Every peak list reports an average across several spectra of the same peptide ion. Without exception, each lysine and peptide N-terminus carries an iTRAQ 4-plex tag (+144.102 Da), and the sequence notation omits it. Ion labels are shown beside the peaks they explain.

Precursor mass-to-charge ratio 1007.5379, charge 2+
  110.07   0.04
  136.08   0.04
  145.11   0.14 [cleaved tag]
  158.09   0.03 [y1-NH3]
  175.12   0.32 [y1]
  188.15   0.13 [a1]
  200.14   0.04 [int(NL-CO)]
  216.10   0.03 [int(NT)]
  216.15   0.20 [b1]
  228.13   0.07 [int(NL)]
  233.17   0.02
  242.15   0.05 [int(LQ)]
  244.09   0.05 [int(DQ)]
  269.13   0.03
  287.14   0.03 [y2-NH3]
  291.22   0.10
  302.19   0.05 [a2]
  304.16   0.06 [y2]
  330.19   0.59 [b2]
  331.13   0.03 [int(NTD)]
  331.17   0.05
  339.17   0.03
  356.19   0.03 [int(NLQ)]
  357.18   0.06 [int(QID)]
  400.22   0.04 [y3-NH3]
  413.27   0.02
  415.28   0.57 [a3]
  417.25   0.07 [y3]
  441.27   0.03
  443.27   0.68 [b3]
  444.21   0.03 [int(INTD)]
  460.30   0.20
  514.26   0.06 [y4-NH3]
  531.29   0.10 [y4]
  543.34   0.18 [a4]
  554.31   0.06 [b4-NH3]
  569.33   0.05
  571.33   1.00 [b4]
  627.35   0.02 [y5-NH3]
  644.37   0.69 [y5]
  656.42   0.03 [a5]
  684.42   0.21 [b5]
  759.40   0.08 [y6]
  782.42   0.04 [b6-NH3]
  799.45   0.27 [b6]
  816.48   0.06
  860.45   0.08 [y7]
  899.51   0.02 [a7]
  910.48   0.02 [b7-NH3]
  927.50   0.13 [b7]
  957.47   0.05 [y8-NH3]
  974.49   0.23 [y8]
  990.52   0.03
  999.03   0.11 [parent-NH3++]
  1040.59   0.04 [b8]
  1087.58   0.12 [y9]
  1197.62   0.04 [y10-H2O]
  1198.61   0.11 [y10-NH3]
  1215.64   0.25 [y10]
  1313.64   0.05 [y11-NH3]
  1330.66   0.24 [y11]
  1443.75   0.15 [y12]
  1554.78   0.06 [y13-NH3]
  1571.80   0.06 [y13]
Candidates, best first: {"ANLQIDQINTDLNLER": "firm"}
Modifications: only the fixed ones
Theoretical neutral mass: 2013.0613 Da

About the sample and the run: The sample originates from Plasmodium falciparum. Ion dissociation was performed by HCD.